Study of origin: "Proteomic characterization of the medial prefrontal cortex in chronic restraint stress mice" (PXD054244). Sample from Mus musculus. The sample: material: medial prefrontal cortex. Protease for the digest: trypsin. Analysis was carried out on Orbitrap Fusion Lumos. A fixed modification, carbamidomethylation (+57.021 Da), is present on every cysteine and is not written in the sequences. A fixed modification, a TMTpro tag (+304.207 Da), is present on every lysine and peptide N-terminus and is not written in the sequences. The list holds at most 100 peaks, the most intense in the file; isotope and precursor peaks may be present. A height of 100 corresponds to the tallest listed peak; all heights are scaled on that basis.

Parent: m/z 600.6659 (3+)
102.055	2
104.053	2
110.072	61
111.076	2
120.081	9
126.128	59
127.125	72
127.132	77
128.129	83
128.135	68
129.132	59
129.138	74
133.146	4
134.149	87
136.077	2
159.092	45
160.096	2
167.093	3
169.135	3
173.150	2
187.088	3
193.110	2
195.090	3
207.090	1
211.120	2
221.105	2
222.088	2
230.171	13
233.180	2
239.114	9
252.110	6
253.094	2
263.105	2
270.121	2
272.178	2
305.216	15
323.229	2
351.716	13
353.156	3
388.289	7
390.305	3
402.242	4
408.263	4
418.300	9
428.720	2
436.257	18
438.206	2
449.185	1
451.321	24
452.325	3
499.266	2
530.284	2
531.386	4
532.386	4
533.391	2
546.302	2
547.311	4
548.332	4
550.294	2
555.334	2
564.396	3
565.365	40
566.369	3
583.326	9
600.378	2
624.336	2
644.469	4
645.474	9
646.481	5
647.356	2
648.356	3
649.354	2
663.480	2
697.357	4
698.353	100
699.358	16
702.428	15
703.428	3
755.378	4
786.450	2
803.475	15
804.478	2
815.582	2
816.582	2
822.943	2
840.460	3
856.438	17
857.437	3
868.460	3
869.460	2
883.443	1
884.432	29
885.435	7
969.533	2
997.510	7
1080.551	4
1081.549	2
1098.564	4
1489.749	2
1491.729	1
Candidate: MFDWITHNK 99%
PTMs: only the fixed ones | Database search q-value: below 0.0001 | Organism: Mus musculus
Marked peaks: 104.053 is immonium M, 110.072 is immonium H, 111.076 is immonium H iso1, 120.081 is immonium F, 126.128 is reporter, 127.125 is reporter, 127.132 is reporter, 128.129 is reporter, 128.135 is reporter, 129.132 is reporter, 129.138 is reporter, 133.146 is reporter, 134.149 is reporter, 159.092 is immonium W, 160.096 is immonium W iso1, 211.120 is internal TH-CO, 221.105 is internal TH-H2O, 239.114 is internal TH, 252.110 is internal HN, 263.105 is internal FD, 305.216 is tag ion, 351.716 is y3++, 353.156 is internal THN, 402.242 is y4++, 408.263 is a1+, 436.257 is b1+, 449.185 is internal FDW, 451.321 is y1+, 452.325 is y1+ iso1, 555.334 is a2+, 565.365 is y2+, 566.369 is y2+ iso1, 583.326 is b2+, 698.353 is b3+, 699.358 is b3+ iso1, 702.428 is y3+, 703.428 is y3+ iso1, 786.450 is y4-NH3+, 803.475 is y4+, 804.478 is y4+ iso1, 856.438 is a4+, 857.437 is a4+ iso1, 884.432 is b4+, 885.435 is b4+ iso1, 997.510 is b5+, 1080.551 is b6-H2O+, 1081.549 is b6-H2O+ iso1, 1098.564 is b6+